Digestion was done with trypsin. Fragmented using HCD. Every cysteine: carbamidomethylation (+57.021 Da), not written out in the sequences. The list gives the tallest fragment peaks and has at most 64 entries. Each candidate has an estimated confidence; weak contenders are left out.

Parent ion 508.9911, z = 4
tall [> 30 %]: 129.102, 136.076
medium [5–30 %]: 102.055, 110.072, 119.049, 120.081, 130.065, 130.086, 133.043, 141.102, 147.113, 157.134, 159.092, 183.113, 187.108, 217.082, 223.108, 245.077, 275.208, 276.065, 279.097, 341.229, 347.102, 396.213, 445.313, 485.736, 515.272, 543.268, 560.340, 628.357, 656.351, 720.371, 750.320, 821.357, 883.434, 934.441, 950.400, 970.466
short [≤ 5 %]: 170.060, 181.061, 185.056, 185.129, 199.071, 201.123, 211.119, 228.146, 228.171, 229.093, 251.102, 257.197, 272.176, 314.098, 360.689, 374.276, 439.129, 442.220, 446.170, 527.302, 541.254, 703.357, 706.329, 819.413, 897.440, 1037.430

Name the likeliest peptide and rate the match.
LARWEYDESYCDAVKK (confidence 99%)

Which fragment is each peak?
| m/z | ion |
|---|---|
| 136.076 | Imm-Y |
| 129.102 | y1-H2O |
| 656.351 | b5 |
| 720.371 | y6 |
| 147.113 | y1 |
| 347.102 | internal CDA |
| 275.208 | y2 |
| 223.108 | internal SY-CO |
| 560.340 | y5 |
| 130.086 | y1-NH3 |
| 102.055 | Imm-E |
| 543.268 | internal ARWE |
| 628.357 | a5 |
| 217.082 | internal ES |
| 133.043 | Imm-C(cam) |
| 245.077 | internal DE |
| 883.434 | y7 |
| 159.092 | Imm-W |
| 970.466 | y8 |
| 341.229 | b3 |
| 934.441 | b7 |
| 445.313 | y4 |
| 157.134 | a2 |
| 279.097 | internal YD |
| 276.065 | internal CD |
| 485.736 | y8²⁺ |
| 360.689 | y6²⁺ |
| 442.220 | y7²⁺ |
| 228.171 | internal VK |
| 251.102 | internal SY |
| 374.276 | y3 |
| 199.071 | internal ES-H2O |
| 446.170 | internal CDAV |
| 257.197 | y2-H2O |
| 819.413 | b6 |
| 228.146 | internal AR |
| 185.129 | b2 |
| 541.254 | y9-H2O²⁺ |
| 439.129 | internal YCD |